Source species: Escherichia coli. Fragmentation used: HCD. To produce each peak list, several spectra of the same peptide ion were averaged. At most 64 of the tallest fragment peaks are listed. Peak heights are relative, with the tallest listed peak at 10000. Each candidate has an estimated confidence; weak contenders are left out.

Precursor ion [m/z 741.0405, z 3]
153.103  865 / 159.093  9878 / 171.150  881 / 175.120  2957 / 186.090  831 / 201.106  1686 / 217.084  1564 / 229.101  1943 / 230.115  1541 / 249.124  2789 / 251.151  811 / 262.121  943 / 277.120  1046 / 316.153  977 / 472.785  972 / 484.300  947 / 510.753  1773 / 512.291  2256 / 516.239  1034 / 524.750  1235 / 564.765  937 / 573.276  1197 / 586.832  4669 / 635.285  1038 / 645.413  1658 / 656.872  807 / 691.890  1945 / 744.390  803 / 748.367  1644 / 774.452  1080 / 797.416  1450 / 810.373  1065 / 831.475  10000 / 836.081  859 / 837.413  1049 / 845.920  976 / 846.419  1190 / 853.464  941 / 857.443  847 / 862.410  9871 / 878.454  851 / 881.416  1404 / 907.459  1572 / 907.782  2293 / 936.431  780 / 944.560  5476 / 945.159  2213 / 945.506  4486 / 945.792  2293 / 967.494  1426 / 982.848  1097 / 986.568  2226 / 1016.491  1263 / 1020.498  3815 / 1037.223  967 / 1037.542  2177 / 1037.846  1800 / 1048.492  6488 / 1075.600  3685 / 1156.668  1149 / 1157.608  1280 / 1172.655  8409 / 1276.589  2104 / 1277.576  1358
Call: YDREALN[Deamidated]WPMIGEQLTKR [very high, 99%]
Chemical formula: C98H153N27O30S | Calculated mass: 2220.0997 Da | Matched intensity: 41% | Backbone bonds with an ion: 9 of 17
Explained peaks:
| m/z | ion |
|---|---|
| 159.09 | imm W |
| 175.12 | y1 |
| 201.11 | internal PM-CO |
| 229.10 | internal PM |
| 472.79 | y8^2 |
| 516.24 | b8-H2O^2 |
| 564.77 | b9-H2O^2 |
| 586.83 | y10^2 |
| 635.29 | b5 |
| 645.41 | y5 |
| 748.37 | b6 |
| 774.45 | y6 |
| 831.48 | y7 |
| 944.56 | y8 |
| 1075.60 | y9 |
| 1172.66 | y10 |
| 1277.58 | b10 |